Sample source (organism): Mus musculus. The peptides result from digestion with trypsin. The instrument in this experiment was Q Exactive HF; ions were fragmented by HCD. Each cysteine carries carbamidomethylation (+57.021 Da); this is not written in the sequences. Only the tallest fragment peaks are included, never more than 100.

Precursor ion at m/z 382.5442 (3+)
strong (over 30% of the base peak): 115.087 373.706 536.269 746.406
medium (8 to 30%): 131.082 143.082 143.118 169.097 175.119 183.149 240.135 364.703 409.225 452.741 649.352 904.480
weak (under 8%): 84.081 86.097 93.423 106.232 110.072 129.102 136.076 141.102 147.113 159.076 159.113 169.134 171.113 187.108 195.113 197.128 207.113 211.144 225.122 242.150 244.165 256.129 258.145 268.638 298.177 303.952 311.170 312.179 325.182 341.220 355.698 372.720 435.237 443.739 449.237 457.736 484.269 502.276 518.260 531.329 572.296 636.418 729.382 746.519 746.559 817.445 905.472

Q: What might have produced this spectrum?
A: AAVSAPLSHHR - 0.99

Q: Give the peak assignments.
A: L/I immonium at 86.097 | H immonium at 110.072 | a2 at 115.087 | internal SA-CO at 131.082 | internal AP-CO at 141.102 | b2 at 143.082 | internal AV-CO at 143.118 | internal SA at 159.076 | internal VS-CO at 159.113 | internal AP at 169.097 | internal AV at 171.113 | y1 at 175.119 | internal PL-CO at 183.149 | internal VS at 187.108 | internal PL at 211.144 | y3++ at 225.122 | internal AVS-H2O at 240.135 | b3 at 242.150 | internal SAP at 256.129 | internal AVS at 258.145 | y4++ at 268.638 | internal PLS at 298.177 | b4-H2O at 311.170 | y2 at 312.179 | y5++ at 325.182 | y6-H2O++ at 364.703 | y6++ at 373.706 | y7++ at 409.225 | internal PLSH at 435.237 | y8-H2O++ at 443.739 | y3 at 449.237 | y8++ at 452.741 | y9++ at 502.276 | y4-H2O at 518.260 | y4 at 536.269 | internal PLSHH at 572.296 | y5 at 649.352 | y6-NH3 at 729.382 | y6 at 746.406 | y7 at 817.445 | y8 at 904.480

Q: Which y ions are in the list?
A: y1, y2, y3, y4, y5, y6, y7, y8 and y9.

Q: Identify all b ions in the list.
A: b2 and b3.

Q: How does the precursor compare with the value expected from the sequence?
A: Theory gives m/z 382.5440; the error is then +0.6 ppm.

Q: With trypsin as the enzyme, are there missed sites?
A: The peptide contains none.